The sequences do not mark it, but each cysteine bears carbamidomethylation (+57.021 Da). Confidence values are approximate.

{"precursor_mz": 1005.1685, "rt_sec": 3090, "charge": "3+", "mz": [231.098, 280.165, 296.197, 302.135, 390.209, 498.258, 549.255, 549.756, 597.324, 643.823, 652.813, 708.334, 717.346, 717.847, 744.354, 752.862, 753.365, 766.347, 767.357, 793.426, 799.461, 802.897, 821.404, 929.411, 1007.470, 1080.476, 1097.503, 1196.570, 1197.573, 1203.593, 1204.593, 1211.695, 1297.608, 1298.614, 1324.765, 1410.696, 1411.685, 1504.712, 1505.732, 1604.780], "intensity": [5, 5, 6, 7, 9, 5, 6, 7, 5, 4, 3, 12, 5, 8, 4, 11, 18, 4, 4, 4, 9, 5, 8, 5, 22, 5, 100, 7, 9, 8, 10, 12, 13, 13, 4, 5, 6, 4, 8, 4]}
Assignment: KTAEDYLGEPVTEAVITVPAYFNDSQR
Confidence: almost certain, 99%
Could also be: nothing close
Calculated mass: 3012.4716 Da | Intensity explained: 84% | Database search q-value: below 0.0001
Peak labels: 231.098 internal TE; 302.135 internal TAE; 390.209 y3; 498.258 internal PVTEA; 549.255 y9++; 549.756 y9++ M+1; 597.324 internal PVTEAV; 643.823 b12-H2O++; 652.813 b12++; 708.334 b13-H2O++; 717.346 b13++; 717.847 b13++ M+1; 744.354 b14-NH3++; 752.862 b14++; 753.365 b14++ M+1; 766.347 y6; 821.404 b7; 929.411 y7; 1007.470 b9; 1080.476 y9-NH3; 1097.503 y9; 1196.570 y10; 1197.573 y10 M+1; 1203.593 b11; 1204.593 b11 M+1; 1297.608 y11; 1298.614 y11 M+1; 1410.696 y12; 1411.685 b26-NH3++; 1504.712 b14

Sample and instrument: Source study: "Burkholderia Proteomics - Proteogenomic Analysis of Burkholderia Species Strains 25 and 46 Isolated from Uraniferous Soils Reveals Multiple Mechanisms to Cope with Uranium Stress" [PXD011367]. Species of origin: Burkholderia sp. H5.7(2011). Cell pellets lysed in SDS buffer with freeze-thaw and bead beating; SDS-PAGE lanes cut into four sections, in-gel trypsin digestion; nanoLC C18 60 min gradient, Q Exactive HF data-dependent MS/MS; three technical replicates. Conditions of this sample: strain: SRS-46; genome: SAMN08567954; material: cells; treatment: untreated (no uranium); dose: 0 µM uranium; time: 1 day; medium: 4 M medium with 0.04% yeast extract. Digestion: trypsin.